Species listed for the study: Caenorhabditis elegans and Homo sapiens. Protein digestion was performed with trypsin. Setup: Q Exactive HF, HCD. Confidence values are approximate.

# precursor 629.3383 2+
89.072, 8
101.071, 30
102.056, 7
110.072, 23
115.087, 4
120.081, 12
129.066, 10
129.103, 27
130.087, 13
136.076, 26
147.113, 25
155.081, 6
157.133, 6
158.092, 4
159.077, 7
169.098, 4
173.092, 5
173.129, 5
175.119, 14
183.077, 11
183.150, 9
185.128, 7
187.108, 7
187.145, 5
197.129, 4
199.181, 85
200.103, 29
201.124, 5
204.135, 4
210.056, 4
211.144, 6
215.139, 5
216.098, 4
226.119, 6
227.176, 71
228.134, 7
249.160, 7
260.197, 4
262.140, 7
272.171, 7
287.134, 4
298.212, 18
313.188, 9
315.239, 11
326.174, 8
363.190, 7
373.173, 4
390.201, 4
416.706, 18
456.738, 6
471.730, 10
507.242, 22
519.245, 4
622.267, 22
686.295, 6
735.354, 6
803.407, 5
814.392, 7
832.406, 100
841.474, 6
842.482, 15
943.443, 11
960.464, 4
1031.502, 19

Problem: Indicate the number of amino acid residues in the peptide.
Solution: 12 residues.

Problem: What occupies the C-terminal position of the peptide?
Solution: That is lysine (K).

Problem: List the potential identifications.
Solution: LLAQPIDGSSEK
Assignment confidence: near certain, 99%

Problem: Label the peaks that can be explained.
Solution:
mz,ion
147.113,y1
363.190,y3
507.242,y5
622.267,y6
735.354,y7
832.406,y8
416.706,y8++
960.464,y9
1031.502,y10
227.176,b2
298.212,b3
129.103,y1-H2O
130.087,y1-NH3
814.392,y8-H2O
943.443,y9-NH3
471.730,y9-H2O++
199.181,a2
157.133,LA-CO internal
183.150,PI-CO internal
185.128,LA internal
200.103,AQ internal
211.144,PI internal
226.119,QP internal
313.188,LAQ internal
326.174,PID internal
373.173,IDGS internal
101.071,imm Q
102.056,imm E